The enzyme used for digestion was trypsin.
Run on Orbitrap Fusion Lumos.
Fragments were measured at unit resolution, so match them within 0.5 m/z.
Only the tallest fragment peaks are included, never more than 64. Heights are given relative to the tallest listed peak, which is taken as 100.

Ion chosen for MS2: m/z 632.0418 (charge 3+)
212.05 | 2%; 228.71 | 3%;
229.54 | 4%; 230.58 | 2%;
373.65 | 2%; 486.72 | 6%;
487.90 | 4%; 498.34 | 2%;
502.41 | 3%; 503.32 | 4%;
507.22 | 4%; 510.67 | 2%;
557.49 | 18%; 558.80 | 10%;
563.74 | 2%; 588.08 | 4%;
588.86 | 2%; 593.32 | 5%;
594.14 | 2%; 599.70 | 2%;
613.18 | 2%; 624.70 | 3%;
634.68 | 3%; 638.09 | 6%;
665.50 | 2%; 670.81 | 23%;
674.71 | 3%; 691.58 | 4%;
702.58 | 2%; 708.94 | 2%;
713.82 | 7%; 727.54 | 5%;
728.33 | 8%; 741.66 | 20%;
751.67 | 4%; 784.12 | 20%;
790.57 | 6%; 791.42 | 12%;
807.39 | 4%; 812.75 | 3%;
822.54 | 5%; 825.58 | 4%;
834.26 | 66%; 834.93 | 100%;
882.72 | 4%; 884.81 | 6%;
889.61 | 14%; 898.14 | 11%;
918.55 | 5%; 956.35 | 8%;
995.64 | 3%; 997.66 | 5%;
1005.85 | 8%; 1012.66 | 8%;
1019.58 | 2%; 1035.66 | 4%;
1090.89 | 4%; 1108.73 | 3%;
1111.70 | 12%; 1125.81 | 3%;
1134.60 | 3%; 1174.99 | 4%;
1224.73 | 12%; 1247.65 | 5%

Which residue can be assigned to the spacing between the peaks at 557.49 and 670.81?
It works out to 113.32, which fits leucine or isoleucine (L/I) (residue mass 113.08).

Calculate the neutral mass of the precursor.
1893.104 Da, where the mass equals 3 times (m/z − 1.00728).

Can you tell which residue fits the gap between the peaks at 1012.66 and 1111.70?
With a residue mass of 99.07, valine (V) matches the gap of 99.04.

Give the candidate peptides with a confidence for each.
VQSVVDRLDVLIALTPR (99%)

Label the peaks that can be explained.
557.49	y5
670.81	y6
882.72	y8
997.66	y9
691.58	y12^2+
790.57	y14^2+
834.26	y15^2+
898.14	y16^2+
1012.66	b9
1111.70	b10
1224.73	b11
613.18	b11^2+

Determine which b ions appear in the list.
b9, b10 and b11.

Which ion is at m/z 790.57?
The ion y14^2+ gives the peak at m/z 790.57; it corresponds to the last 14 residues (VVDRLDVLIALTPR), charge 2+.